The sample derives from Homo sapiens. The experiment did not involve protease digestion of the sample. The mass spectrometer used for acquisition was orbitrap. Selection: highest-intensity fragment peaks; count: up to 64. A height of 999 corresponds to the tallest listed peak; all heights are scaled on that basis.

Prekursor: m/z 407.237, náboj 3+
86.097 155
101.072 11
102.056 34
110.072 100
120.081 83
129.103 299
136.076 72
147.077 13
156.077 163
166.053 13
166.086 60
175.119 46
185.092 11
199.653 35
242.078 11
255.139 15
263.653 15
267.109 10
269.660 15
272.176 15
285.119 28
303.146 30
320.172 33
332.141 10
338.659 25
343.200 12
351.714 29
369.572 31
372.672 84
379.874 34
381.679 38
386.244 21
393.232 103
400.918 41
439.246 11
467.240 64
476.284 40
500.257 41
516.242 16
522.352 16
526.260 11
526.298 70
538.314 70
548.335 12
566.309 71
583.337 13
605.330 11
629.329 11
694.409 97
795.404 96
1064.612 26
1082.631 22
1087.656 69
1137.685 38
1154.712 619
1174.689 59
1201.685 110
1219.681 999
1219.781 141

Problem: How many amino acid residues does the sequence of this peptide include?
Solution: The peptide has 9 residues.

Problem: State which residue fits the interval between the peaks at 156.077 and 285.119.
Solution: A gap of 129.042 fits glutamate (E), residue mass 129.043.

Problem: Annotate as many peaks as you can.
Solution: y1 = 156.077 | imm L/I = 86.097 | imm H = 110.072 | b5 = 694.409 | imm F = 120.081 | imm Y = 136.076 | b4 = 566.309 | a4 = 538.314 | y4 = 526.298 | b3 = 467.240 | imm E = 102.056 | b2 = 320.172 | b2-NH3 = 303.146 | y2 = 285.119 | y4++ = 263.653 | y4-NH3++ = 255.139 | a3 = 439.246 | y2-H2O = 267.109

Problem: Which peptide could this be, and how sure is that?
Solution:
1. YRFVKKLEH [99%]

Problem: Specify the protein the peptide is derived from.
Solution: Phosphatidylinositol 4-phosphate 5-kinase type-1 alpha (PIP5K1A, Q99755), residues 409 to 417; it is shared, with other genes numbering 1.

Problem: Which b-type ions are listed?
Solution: b2, b3, b4 and b5.

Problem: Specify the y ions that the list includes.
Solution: y1, y2 and y4.

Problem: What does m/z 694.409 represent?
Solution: You are looking at b5 at m/z 694.409, which corresponds to the first 5 residues (YRFVK), charge 1+.